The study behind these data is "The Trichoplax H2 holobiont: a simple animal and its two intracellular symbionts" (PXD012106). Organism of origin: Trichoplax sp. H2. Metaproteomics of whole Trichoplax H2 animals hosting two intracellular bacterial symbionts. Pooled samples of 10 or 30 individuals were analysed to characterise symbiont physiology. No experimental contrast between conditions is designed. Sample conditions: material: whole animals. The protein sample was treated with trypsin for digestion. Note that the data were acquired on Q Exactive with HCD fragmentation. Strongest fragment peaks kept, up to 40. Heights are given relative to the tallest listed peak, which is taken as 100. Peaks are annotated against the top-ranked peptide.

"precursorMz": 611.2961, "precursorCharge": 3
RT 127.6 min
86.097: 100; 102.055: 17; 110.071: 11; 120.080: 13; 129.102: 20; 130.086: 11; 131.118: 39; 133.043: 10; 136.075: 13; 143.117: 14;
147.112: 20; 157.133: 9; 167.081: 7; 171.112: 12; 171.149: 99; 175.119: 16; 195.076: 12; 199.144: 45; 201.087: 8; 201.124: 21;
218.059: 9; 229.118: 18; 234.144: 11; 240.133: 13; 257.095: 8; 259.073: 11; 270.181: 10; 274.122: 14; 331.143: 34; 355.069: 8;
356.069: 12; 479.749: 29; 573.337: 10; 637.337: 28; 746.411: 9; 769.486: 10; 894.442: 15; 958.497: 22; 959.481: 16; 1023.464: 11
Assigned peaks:
175.119	y1+ +R
746.411	y6+
958.497	y8+ +PD
479.749	y8++
274.122	b2+ +LC[+57.0215]
331.143	b3+ +G
270.181	internal-GLV
86.097	imm. L/I
102.055	imm. E
133.043	imm. C(cam)
Leading candidate: LC[+57.0215]GLVESDPDDQSLKR (probable)
Formula: C75H126N22O29S | Theoretical neutral mass: 1830.8782 Da | Explained intensity: 33% | Bond coverage: 5 of 15 | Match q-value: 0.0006 | Order not fixed by the main ion series: L1-C2, L4-D8, P9-D10, D11-K15